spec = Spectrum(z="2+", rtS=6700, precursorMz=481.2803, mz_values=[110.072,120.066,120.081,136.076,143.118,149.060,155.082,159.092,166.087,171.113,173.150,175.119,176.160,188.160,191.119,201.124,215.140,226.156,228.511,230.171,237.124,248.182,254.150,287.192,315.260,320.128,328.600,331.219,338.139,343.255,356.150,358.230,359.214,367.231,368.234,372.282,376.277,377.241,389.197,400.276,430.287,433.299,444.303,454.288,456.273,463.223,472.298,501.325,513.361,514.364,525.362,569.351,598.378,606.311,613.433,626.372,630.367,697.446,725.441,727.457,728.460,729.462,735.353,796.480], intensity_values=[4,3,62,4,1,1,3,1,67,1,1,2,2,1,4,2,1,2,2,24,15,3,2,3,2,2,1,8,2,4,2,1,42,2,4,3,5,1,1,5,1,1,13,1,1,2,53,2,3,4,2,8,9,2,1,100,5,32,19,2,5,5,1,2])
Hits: {"[+229.1629]-ELPGVAF": "probable"}
Mods: a TMT 6/10/11-plex tag on the N-terminus
Theoretical neutral mass: 960.5483 Da
Error: -2.4 ppm
Intensity explained: 81%
Bond coverage: 6 of 6
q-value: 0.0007
From protein: Phosphoglycerate kinase (PGK1, P00560)
Protein positions: 405-411
Protein's organism: Saccharomyces cerevisiae
Observed mass: 960.546 Da
Termini: one end was not made by the enzyme
Order taken from the database: none
Peaks accounted for: 166.087 is y1 | 237.124 is y2 | 359.214 is b1 | 472.298 is b2 | 569.351 is b3 | 626.372 is b4 | 725.441 is b5 | 796.480 is b6 | 454.288 is b2-H2O | 331.219 is a1 | 444.303 is a2 | 598.378 is a4 | 697.446 is a5 | 143.118 is int. VA-CO | 155.082 is int. PG | 171.113 is int. VA | 254.150 is int. PGV | 120.081 is imm. F | 230.171 is cleaved tag

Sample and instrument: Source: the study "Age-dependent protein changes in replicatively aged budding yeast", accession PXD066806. The sample was taken from Saccharomyces cerevisiae. The sample: strain: BY4743 (diploid); material: isolated nuclei. Cleaved with trypsin. The data come from Q Exactive.